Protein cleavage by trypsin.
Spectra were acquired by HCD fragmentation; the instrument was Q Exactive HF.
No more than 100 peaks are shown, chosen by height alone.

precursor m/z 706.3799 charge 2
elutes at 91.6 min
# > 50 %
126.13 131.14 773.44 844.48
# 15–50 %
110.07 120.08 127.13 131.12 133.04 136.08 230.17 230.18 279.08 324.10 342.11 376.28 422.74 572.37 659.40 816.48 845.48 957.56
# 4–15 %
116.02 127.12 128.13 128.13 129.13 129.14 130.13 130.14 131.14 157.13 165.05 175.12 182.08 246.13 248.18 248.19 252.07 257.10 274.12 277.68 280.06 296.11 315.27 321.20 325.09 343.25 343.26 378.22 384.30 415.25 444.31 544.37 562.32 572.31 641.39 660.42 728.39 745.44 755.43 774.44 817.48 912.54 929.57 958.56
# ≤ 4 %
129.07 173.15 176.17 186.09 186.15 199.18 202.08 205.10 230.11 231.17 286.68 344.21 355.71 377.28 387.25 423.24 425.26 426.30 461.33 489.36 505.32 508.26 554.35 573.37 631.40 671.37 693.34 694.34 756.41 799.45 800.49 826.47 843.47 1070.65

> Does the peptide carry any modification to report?
Yes. The peptide carries the following: a TMT 6/10/11-plex tag on the N-terminus and carbamidomethylation on C9.

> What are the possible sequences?
(+229.16)-ITQSNAILC(+57.02)Y (99%)

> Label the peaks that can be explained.
- reporter, 126.13
- reporter, 127.12
- reporter, 127.13
- reporter, 128.13
- reporter, 128.13
- reporter, 129.13
- reporter, 129.14
- reporter, 130.13
- reporter, 130.14
- reporter, 131.14
- reporter, 131.14
- C(cam) immonium, 133.04
- Y immonium, 136.08
- y1, 182.08
- whole tag, 230.17
- whole tag iso1, 231.17
- y2-H2O, 324.10
- y2, 342.11
- b1, 343.25
- b2-H2O, 426.30
- b2, 444.31
- a3, 544.37
- b3-H2O, 554.35
- b3, 572.37
- b3 iso1, 573.37
- a4, 631.40
- b4-H2O, 641.39
- b4, 659.40
- a5, 745.44
- b5-H2O, 755.43
- b5-NH3, 756.41
- b5, 773.44
- b5 iso1, 774.44
- a6, 816.48
- a6 iso1, 817.48
- b6-H2O, 826.47
- b6, 844.48
- b6 iso1, 845.48
- a7, 929.57
- b7, 957.56
- b7 iso1, 958.56
- b8, 1070.65

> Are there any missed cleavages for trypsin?
Count: 0.

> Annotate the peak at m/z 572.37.
The peak at m/z 572.37 is assigned to b3, which represents the first 3 residues (ITQ), charge 1+.